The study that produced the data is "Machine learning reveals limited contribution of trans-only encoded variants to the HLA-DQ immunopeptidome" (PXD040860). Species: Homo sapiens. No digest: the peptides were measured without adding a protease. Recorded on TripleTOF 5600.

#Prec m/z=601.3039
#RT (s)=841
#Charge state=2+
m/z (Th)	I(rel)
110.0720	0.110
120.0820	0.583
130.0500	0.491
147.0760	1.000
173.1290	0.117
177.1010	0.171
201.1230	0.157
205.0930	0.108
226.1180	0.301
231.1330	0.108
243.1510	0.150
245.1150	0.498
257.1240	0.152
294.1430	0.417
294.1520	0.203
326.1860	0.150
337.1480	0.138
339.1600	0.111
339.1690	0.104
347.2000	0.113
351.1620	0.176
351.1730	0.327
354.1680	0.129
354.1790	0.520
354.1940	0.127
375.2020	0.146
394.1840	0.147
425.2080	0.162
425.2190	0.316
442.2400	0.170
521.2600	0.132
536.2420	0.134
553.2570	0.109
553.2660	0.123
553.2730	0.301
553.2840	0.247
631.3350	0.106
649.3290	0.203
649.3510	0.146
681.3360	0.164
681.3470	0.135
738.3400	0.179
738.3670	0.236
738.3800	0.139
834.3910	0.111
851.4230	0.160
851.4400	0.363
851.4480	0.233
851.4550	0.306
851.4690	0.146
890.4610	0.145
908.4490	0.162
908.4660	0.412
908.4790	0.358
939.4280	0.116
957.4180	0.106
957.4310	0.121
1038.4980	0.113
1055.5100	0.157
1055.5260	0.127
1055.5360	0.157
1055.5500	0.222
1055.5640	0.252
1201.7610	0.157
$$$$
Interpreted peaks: 147.08 (y1), 120.08 (imm. F), 354.18 (b4), 130.05 (y1-17), 294.14 (y2), 908.47 (b10), 851.44 (b9), 425.22 (b5), 226.12 (b3), 553.27 (b6), 649.33 (y6), 738.34 (b8), 351.16 (y3), 681.34 (b7), 257.12 (int. QQ), 375.20 (int. GLGF), 890.46 (b10-18), 337.15 (b4-17), 536.24 (b6-17), 1055.53 (b11), 1038.50 (b11-17)
Sequences that fit:
1) PGAQAQQGLGFQ	99%
Mods: none
Elemental formula: C52H80N16O17
Theoretical neutral mass: 1200.5887 Da
Mass error: +3.8 ppm
Bond coverage: 9 of 11
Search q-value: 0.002
Source protein: Lymphotoxin-beta (LTB, Q06643)
Protein positions: 61-72
Neutral mass: 1200.593 Da
Order taken from the database: P1-A3